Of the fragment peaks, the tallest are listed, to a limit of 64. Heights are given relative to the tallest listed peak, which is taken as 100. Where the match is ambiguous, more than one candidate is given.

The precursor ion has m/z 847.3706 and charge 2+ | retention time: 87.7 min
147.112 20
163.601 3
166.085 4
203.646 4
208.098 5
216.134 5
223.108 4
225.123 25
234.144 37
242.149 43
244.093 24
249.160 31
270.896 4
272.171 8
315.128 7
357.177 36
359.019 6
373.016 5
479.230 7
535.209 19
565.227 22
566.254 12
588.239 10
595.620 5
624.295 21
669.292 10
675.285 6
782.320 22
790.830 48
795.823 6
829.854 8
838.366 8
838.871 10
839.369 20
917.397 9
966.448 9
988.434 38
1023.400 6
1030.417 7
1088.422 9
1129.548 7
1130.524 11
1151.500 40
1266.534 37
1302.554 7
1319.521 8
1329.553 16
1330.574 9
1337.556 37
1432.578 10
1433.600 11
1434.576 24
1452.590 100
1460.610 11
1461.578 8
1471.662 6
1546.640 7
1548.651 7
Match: IQDADYATEVSNMSK and a sodium ion in place of a proton (+21.982 Da), position not fixed by the fragments (confidence 90%)
Taxon: Escherichia coli
Peak labels:
147.112 20 y1
163.601 3 none
166.085 4 none
203.646 4 none
208.098 5 none
216.134 5 y2-H2O
223.108 4 none
225.123 25 b2-NH3
234.144 37 y2
242.149 43 b2
244.093 24 internal-QD
249.160 31 none
270.896 4 none
272.171 8 none
315.128 7 internal-QDA
357.177 36 b3
359.019 6 none
373.016 5 none
479.230 7 y4
535.209 19 none
565.227 22 none
566.254 12 y5
588.239 10 none
595.620 5 none
624.295 21 none
669.292 10 y12²⁺
675.285 6 none
782.320 22 y14-NH3²⁺
790.830 48 y14²⁺
795.823 6 none
829.854 8 none
838.366 8 precursor-H2O²⁺
838.871 10 precursor-NH3²⁺
839.369 20 precursor-NH3²⁺ iso1
917.397 9 y8
966.448 9 none
988.434 38 y9
1023.400 6 none
1030.417 7 none
1088.422 9 none
1129.548 7 none
1130.524 11 none
1151.500 40 y10
1266.534 37 y11
1302.554 7 none
1319.521 8 none
1329.553 16 b12
1330.574 9 none
1337.556 37 y12
1432.578 10 none
1433.600 11 none
1434.576 24 y13-H2O
1452.590 100 y13
1460.610 11 b13
1461.578 8 none
1471.662 6 none
1546.640 7 none
1548.651 7 none

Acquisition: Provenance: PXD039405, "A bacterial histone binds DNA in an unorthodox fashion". Conditions of this sample: organism: Bdellovibrio bacteriovorus; material: cells; extract: whole cell extract; method: Q Exactive, HCD, 120 min gradient. The enzyme used for digestion was trypsin. Fragmentation technique: HCD.